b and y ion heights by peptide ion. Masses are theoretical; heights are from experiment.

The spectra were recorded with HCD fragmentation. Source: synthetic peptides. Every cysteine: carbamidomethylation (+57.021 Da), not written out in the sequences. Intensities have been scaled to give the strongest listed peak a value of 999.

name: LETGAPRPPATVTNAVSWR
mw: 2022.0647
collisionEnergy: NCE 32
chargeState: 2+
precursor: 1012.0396
ions:
- [175.119, 364, "y_1+"]
- [243.134, 233, "b_2+"]
- [344.182, 112, "b_3+"]
- [472.240, 112, "b_5+"]
- [649.846, 444, "y_12++"]
- [725.394, 464, "b_7+"]
- [738.894, 133, "b_15++"]
- [776.423, 160, "y_14++"]
- [890.976, 999, "y_17++"]
- [990.537, 720, "b_10+"]
- [1190.653, 75, "b_12+"]
- [1298.685, 663, "y_12+"]
- [1476.781, 102, "b_15+"]
- [1575.849, 101, "b_16+"]
- [1848.960, 104, "b_18+"]

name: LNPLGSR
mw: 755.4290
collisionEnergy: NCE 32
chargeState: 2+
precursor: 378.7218
ions:
- [175.119, 190, "y_1+"]
- [228.134, 186, "b_2+"]
- [262.151, 16, "y_2+"]
- [265.158, 464, "y_5++"]
- [319.172, 343, "y_3+"]
- [432.257, 276, "y_4+"]
- [529.309, 999, "y_5+"]
- [643.352, 81, "y_6+"]

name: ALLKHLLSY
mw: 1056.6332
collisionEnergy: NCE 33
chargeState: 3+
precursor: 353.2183
ions:
- [182.081, 999, "y_1+"]
- [185.128, 442, "b_2+"]
- [269.113, 273, "y_2+"]
- [282.187, 81, "b_5++"]
- [298.213, 112, "b_3+"]
- [338.729, 65, "b_6++"]
- [395.271, 18, "b_7++"]
- [426.307, 113, "b_4+"]
- [438.787, 28, "b_8++"]
- [563.366, 438, "b_5+"]
- [676.450, 530, "b_6+"]
- [760.435, 39, "y_6+"]
- [789.535, 20, "b_7+"]

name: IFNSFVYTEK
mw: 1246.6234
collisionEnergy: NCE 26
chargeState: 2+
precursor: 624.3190
ions:
- [147.113, 18, "y_1+"]
- [261.160, 361, "b_2+"]
- [276.155, 20, "y_2+"]
- [375.203, 71, "b_3+"]
- [377.203, 70, "y_3+"]
- [462.235, 33, "b_4+"]
- [494.243, 11, "y_8++"]
- [540.266, 144, "y_4+"]
- [567.777, 46, "y_9++"]
- [609.303, 12, "b_5+"]
- [639.335, 138, "y_5+"]
- [708.372, 9, "b_6+"]
- [786.403, 168, "y_6+"]
- [873.435, 286, "y_7+"]
- [987.478, 999, "y_8+"]
- [1134.547, 271, "y_9+"]

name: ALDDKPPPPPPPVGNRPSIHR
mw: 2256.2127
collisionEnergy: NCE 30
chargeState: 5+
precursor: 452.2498
ions:
- [175.119, 199, "y_1+"]
- [185.128, 138, "b_2+"]
- [300.155, 9, "b_3+"]
- [312.178, 10, "y_2+"]
- [320.669, 32, "b_6++"]
- [369.195, 387, "b_7++"]
- [378.216, 60, "y_10+++"]
- [410.567, 164, "y_11+++"]
- [417.721, 190, "b_8++"]
- [442.918, 143, "y_12+++"]
- [466.248, 118, "b_9++"]
- [468.760, 202, "y_8++"]
- [475.269, 86, "y_13+++"]
- [507.620, 10, "y_14+++"]
- [514.774, 15, "b_10++"]
- [518.294, 186, "y_9++"]
- [543.277, 16, "b_5+"]
- [566.820, 999, "y_10++"]
- [609.347, 74, "y_5+"]
- [615.347, 811, "y_11++"]
- [640.330, 126, "b_6+"]
- [663.873, 432, "y_12++"]
- [712.399, 136, "y_13++"]
- [737.383, 42, "b_7+"]

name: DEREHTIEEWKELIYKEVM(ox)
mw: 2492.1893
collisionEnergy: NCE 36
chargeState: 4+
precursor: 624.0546
ions:
- [166.053, 999, "y_1+"]
- [201.093, 17, "b_3++"]
- [245.077, 55, "b_2+"]
- [265.122, 289, "y_2+"]
- [334.143, 551, "b_5++"]
- [384.667, 885, "b_6++"]
- [394.164, 57, "y_3+"]
- [399.707, 47, "y_6++"]
- [401.178, 53, "b_3+"]
- [441.209, 167, "b_7++"]
- [456.249, 14, "y_7++"]
- [505.731, 325, "b_8++"]
- [522.259, 576, "y_4+"]
- [528.243, 175, "b_12+++"]
- [530.221, 111, "b_4+"]
- [565.937, 165, "b_13+++"]
- [570.252, 607, "b_9++"]
- [584.818, 42, "y_9++"]
- [663.291, 158, "b_10++"]
- [667.279, 326, "b_5+"]
- [677.857, 39, "y_10++"]
- [685.323, 669, "y_5+"]
- [727.339, 111, "b_11++"]
- [742.379, 28, "y_11++"]
- [743.699, 44, "b_17+++"]
- [768.327, 70, "b_6+"]
- [791.860, 151, "b_12++"]
- [798.407, 297, "y_6+"]
- [806.900, 74, "y_12++"]
- [848.402, 60, "b_13++"]
- [863.442, 58, "y_13++"]
- [881.411, 66, "b_7+"]
- [904.944, 42, "b_14++"]
- [911.491, 131, "y_7+"]
- [913.966, 19, "y_14++"]
- [986.476, 30, "b_15++"]
- [1010.454, 48, "b_8+"]
- [1040.533, 74, "y_8+"]
- [1139.496, 130, "b_9+"]

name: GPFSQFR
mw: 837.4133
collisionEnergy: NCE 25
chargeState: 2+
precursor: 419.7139
ions:
- [155.081, 496, "b_2+"]
- [175.119, 49, "y_1+"]
- [302.150, 74, "b_3+"]
- [322.187, 95, "y_2+"]
- [342.677, 34, "y_5++"]
- [389.182, 20, "b_4+"]
- [391.203, 329, "y_6++"]
- [450.246, 148, "y_3+"]
- [517.241, 10, "b_5+"]
- [537.278, 805, "y_4+"]
- [684.346, 999, "y_5+"]

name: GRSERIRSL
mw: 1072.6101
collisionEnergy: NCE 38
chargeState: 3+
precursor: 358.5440
ions:
- [132.102, 265, "y_1+"]
- [214.130, 456, "b_2+"]
- [219.134, 249, "y_2+"]
- [293.656, 924, "b_5++"]
- [301.162, 638, "b_3+"]
- [322.714, 194, "y_5++"]
- [350.198, 139, "b_6++"]
- [375.235, 999, "y_3+"]
- [387.235, 61, "y_6++"]
- [428.249, 72, "b_7++"]
- [430.204, 591, "b_4+"]
- [430.751, 382, "y_7++"]
- [488.319, 437, "y_4+"]
- [699.390, 126, "b_6+"]

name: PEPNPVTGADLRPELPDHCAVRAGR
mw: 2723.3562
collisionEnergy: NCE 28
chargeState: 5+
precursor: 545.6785
ions:
- [175.119, 16, "y_1+"]
- [227.103, 152, "b_2+"]
- [309.496, 14, "y_8+++"]
- [324.155, 16, "b_3+"]
- [380.189, 40, "y_10+++"]
- [395.211, 11, "y_7++"]
- [417.884, 23, "y_11+++"]
- [438.198, 378, "b_4+"]
- [463.741, 191, "y_8++"]
- [521.254, 15, "y_9++"]
- [535.251, 133, "b_5+"]
- [545.283, 127, "y_14+++"]
- [569.780, 50, "y_10++"]
- [582.978, 198, "y_15+++"]
- [621.320, 51, "y_16+++"]
- [624.323, 11, "b_12++"]
- [626.322, 28, "y_11++"]
- [634.320, 22, "b_6+"]
- [644.999, 38, "y_17+++"]
- [645.990, 12, "b_18+++"]
- [664.006, 259, "y_18+++"]
- [690.844, 8, "y_12++"]
- [697.689, 999, "y_19+++"]
- [730.711, 42, "y_20+++"]
- [737.370, 11, "b_14++"]
- [739.370, 22, "y_13++"]
- [763.062, 171, "y_21+++"]
- [793.912, 5, "b_15++"]
- [801.077, 13, "y_22+++"]

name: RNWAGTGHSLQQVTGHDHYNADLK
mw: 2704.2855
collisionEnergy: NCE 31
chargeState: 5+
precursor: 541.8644
ions:
- [147.113, 716, "y_1+"]
- [229.119, 116, "b_3++"]
- [260.197, 999, "y_2+"]
- [264.638, 95, "b_4++"]
- [271.151, 152, "b_2+"]
- [375.224, 87, "y_3+"]
- [440.712, 327, "b_8++"]
- [457.231, 445, "b_3+"]
- [484.228, 712, "b_9++"]
- [488.230, 64, "y_8++"]
- [528.268, 235, "b_4+"]
- [540.770, 334, "b_10++"]
- [542.594, 120, "y_14+++"]
- [556.760, 246, "y_9++"]
- [560.304, 189, "y_5+"]
- [580.288, 89, "y_15+++"]
- [585.270, 407, "y_10++"]
- [604.800, 895, "b_11++"]
- [635.794, 712, "y_11++"]
- [668.829, 376, "b_12++"]
- [685.328, 294, "y_12++"]
- [686.337, 156, "b_6+"]
- [723.367, 196, "y_6+"]
- [743.358, 258, "b_7+"]
- [860.426, 175, "y_7+"]
- [975.453, 131, "y_8+"]